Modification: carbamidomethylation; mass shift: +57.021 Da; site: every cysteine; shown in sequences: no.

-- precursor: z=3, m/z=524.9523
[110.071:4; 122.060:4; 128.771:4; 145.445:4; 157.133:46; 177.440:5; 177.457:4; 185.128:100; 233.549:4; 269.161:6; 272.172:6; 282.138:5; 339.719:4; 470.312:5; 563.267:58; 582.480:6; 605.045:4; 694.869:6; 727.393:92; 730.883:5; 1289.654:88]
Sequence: LAVPGRHDPCVVPR
Est. probability: 90%
Modifications: only the fixed ones; Calculated mass: 1571.8355 Da; Precursor mass error: -0.3 ppm; Backbone bonds with an ion: 5 of 13; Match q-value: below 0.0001; Protein's organism: Nitrososphaera viennensis; Measured neutral mass: 1571.835 Da; Order taken from the database: L1-A2, P4-D8, P9-C10, P13-R14
Ion assignments: {"immonium H": 110.071, "a2+": 157.133, "b2+": 185.128, "y2+": 272.172, "y4+": 470.312, "PGRHD internal": 563.267, "y12++": 694.869, "y6+": 727.393, "y11+": 1289.654}

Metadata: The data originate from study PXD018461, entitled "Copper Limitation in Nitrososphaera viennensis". Source organism: Nitrososphaera viennensis EN76. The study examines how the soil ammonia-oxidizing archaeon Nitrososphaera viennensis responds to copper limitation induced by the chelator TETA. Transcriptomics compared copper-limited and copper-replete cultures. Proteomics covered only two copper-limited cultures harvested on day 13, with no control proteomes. The sample: strain: EN76; material: cells; treatment: copper limitation (TETA chelator); time: 13 days; extract: TRIzol protein extract. Digestion: trypsin. The experiment used Q Exactive Plus as its mass spectrometer. Multiply charged fragments may be listed at their singly charged m/z, since the data were charge-deconvoluted.